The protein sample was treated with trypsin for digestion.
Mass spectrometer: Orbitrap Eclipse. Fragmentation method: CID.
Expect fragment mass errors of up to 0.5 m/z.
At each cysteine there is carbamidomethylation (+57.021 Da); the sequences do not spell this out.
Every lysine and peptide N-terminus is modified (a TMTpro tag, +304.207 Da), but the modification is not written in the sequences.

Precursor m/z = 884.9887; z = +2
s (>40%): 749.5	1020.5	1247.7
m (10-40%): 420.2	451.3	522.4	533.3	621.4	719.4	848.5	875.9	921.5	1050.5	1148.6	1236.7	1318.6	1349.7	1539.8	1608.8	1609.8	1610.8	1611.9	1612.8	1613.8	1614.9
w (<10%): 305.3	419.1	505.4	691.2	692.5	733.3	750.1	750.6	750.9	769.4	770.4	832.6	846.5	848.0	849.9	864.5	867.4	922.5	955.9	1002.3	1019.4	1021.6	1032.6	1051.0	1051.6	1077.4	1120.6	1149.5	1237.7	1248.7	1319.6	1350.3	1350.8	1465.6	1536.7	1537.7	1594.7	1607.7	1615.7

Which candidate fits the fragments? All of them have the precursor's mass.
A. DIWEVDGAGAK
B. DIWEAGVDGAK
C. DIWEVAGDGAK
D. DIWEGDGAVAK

(D)
Matched b and y ions stand at 12 for A, 12 for B, 13 for C and 19 for D.

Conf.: 0.99
Fragment assignments:
420.2 → b1
451.3 → y1
522.4 → y2
533.3 → b2
621.4 → y3
692.5 → y4
719.4 → b3
749.5 → y5
846.5 → y6-H2O
848.5 → b4
864.5 → y6
875.9 → precursor-H2O²⁺
921.5 → y7
922.5 → y7 isotope
1020.5 → b6
1021.6 → b6 isotope
1032.6 → y8-H2O
1050.5 → y8
1077.4 → b7
1120.6 → a8
1148.6 → b8
1149.5 → b8 isotope
1236.7 → y9
1237.7 → y9 isotope
1247.7 → b9
1248.7 → b9 isotope
1318.6 → b10
1319.6 → b10 isotope
1349.7 → y10